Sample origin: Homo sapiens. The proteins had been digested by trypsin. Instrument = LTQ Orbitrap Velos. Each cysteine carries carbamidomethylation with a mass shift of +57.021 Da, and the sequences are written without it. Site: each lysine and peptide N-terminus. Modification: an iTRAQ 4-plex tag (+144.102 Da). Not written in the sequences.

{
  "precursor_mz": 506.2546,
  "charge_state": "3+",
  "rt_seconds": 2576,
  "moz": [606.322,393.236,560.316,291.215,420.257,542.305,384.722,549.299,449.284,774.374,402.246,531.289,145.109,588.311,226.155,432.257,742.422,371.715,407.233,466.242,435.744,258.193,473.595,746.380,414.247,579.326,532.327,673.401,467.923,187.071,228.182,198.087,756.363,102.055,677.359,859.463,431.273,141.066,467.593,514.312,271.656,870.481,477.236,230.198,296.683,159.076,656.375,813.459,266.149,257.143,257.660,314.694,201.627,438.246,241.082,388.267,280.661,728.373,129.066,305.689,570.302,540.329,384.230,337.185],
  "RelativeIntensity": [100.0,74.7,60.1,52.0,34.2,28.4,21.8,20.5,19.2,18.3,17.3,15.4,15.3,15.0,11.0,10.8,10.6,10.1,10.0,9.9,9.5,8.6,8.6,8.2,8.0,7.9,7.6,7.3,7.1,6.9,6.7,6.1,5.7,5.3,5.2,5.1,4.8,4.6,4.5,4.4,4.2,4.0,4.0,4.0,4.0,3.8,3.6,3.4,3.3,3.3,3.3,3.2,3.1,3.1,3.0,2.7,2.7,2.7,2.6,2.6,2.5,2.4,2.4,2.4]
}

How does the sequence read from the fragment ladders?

The precursor at m/z 506.2546, charge 3+, has a neutral mass of 1515.742 Da.

y ions, from the C-terminus, starting at water plus a proton (19.018):
y1 291.215: +272.197 = K(+144.10)
y2 420.257: +129.042 = E
y3 549.299: +129.042 = E
y4 606.322: +57.023 = G
y5 677.359: +71.037 = A
Spacing between the final y ion and MH+: 839.39 = unidentified residues

The b series goes from the N-terminus, and its starting value is a proton (1.007):
b1 258.193: +257.186 = L/I with the terminal +144.10
b3 432.257: +174.064 = possibly S + S
b4 560.316: +128.059 = Q
b5 673.401: +113.085 = L/I

b 673.401 plus y 677.359 differs from the neutral mass plus two protons by 167.00 = S(+79.97)

Result: L[gap 174.064]QLS[+79.9663]AGEEK, incomplete where a mass is shown. Mass does not tell L from I, so L stands for either.

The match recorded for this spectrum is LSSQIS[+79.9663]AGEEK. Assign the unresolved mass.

174.064 Da is SS, whose residues add up to 174.064.
Peptide mass: 1515.743 Da (calculated).

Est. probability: 99%
Explained peaks: y4 (606.322), b4 (560.316), y1 (291.215), y2 (420.257), b4-18 (542.305), y3 (549.299), y2-18 (402.246), y3-18 (531.289), cleaved tag (145.109), y4-18 (588.311), b3 (432.257), b6-98 (742.422), b1 (258.193), precursor-98^3 (473.595), y6-98 (746.380), b3-18 (414.247), b5 (673.401), int. GE (187.071), immonium E (102.055), y5 (677.359), y7-98 (859.463), b8-98 (870.481), a1 (230.198), int. GE-28 (159.076), b5-17 (656.375), b7-98 (813.459), y3-18^2 (266.149), y2-18^2 (201.627), int. AG (129.066)